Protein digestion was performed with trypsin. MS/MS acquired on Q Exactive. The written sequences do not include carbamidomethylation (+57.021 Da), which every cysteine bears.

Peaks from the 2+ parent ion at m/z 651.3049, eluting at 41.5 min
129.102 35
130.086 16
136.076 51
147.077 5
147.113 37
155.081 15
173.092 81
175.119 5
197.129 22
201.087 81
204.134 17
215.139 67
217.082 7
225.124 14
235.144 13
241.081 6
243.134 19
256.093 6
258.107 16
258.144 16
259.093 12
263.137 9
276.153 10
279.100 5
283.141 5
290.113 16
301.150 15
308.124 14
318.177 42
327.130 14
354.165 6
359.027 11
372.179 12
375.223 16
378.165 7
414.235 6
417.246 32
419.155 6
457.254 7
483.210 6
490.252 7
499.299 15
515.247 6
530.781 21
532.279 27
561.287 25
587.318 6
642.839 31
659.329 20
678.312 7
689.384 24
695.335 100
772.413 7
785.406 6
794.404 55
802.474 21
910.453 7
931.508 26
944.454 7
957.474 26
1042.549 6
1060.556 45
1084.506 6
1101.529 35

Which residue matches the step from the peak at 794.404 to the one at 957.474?
Here the gap is 163.070, a match for tyrosine (Y) with its residue mass of 163.063.

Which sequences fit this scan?
1. AEGSYVYDVNGK	confident, 99%

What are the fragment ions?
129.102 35 y(1)-H2O
130.086 16 y(1)-NH3
136.076 51 immonium Y
147.077 5 ?
147.113 37 y(1)
155.081 15 ?
173.092 81 a(2)
175.119 5 ?
197.129 22 ?
201.087 81 b(2)
204.134 17 y(2)
215.139 67 ?
217.082 7 ?
225.124 14 ?
235.144 13 YV-CO internal
241.081 6 ?
243.134 19 ?
256.093 6 ?
258.107 16 b(3)
258.144 16 ?
259.093 12 ?
263.137 9 YV internal
276.153 10 ?
279.100 5 YD internal
283.141 5 ?
290.113 16 GSY-H2O internal
301.150 15 y(3)-NH3
308.124 14 GSY internal
318.177 42 y(3)
327.130 14 b(4)-H2O
354.165 6 ?
359.027 11 ?
372.179 12 ?
375.223 16 ?
378.165 7 VYD internal
414.235 6 ?
417.246 32 y(4)
419.155 6 ?
457.254 7 ?
483.210 6 ?
490.252 7 ?
499.299 15 ?
515.247 6 y(5)-NH3
530.781 21 ?
532.279 27 ?
561.287 25 ?
587.318 6 ?
642.839 31 ?
659.329 20 ?
678.312 7 y(6)-NH3
689.384 24 ?
695.335 100 y(6)
772.413 7 ?
785.406 6 ?
794.404 55 y(7)
802.474 21 ?
910.453 7 ?
931.508 26 ?
944.454 7 ?
957.474 26 y(8)
1042.549 6 ?
1060.556 45 ?
1084.506 6 ?
1101.529 35 y(10)